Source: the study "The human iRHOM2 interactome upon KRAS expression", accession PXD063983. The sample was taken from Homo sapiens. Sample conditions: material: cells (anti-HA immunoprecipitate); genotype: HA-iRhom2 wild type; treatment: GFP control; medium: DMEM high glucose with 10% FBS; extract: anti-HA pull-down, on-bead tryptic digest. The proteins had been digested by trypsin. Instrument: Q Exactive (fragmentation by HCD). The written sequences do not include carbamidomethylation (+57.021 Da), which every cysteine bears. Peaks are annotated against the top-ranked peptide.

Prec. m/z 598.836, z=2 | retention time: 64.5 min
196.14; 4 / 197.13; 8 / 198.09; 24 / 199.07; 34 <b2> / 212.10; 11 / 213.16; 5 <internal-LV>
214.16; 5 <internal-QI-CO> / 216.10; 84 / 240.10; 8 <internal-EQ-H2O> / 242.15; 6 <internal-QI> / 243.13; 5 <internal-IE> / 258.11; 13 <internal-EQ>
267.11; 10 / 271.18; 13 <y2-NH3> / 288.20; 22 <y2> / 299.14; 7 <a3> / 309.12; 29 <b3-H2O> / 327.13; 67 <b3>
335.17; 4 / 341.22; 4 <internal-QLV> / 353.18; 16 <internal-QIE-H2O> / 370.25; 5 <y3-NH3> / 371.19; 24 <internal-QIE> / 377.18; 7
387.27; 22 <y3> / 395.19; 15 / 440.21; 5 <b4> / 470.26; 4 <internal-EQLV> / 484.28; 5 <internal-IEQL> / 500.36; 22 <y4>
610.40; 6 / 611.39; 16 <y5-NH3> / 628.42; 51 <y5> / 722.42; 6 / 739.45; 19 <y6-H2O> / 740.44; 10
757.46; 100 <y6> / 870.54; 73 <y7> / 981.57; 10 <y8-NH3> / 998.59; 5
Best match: [Delta:H(2)C(2)]-DGQIEQLVLR
Probability correct: 0.90
PTMs: an acetaldehyde adduct on the N-terminus | Calculated mass: 1195.6561 Da | Bonds covered: 7 of 9 | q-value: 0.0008 | Taxon: Homo sapiens | Neutral mass: 1195.657 Da